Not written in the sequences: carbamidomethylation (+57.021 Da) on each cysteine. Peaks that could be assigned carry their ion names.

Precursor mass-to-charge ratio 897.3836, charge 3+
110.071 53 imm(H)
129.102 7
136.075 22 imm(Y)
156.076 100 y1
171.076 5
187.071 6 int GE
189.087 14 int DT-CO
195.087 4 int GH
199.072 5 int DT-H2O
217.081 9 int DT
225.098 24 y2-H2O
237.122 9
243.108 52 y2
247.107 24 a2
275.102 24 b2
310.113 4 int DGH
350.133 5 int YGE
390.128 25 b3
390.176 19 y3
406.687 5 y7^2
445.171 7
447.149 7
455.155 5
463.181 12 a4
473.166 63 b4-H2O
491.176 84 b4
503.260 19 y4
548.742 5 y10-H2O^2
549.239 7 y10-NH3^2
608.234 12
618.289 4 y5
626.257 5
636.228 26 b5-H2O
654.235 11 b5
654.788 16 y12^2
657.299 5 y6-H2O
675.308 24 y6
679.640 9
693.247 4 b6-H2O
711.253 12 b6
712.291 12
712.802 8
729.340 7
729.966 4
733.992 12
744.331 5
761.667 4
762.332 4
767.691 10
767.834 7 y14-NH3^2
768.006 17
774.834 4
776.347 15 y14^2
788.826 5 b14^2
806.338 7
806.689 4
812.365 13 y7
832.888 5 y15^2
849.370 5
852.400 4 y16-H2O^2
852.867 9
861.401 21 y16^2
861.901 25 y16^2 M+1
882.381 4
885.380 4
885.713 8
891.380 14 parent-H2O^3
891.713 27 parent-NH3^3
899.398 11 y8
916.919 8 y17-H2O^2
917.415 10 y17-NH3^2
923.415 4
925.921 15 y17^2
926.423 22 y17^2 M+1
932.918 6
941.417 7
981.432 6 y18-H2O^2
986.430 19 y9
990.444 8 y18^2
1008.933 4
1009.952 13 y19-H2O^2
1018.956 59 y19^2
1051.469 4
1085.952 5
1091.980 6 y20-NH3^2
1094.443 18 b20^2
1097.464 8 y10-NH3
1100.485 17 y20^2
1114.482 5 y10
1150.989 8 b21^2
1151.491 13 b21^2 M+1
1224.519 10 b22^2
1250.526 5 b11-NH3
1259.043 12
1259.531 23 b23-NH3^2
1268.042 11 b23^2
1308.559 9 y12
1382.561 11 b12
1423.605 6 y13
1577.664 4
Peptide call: [Gln->pyro-Glu]-QYDTYGEEGLKDGHQSSHGDIFSH 0.99
PTMs: cyclisation to pyroglutamate on the N-terminus; Formula: C116H160N32O43; Error: -1.0 ppm; Share of listed intensity explained: 83%; Cleavages seen: 21 of 23; Source protein: DnaJ homolog subfamily B member 11 (DNAJB11, Q9UBS4); Order taken from the database: Q1-Y2, G13-H14

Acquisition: Material from Homo sapiens was analysed. Tandem mass spectra were obtained by HCD.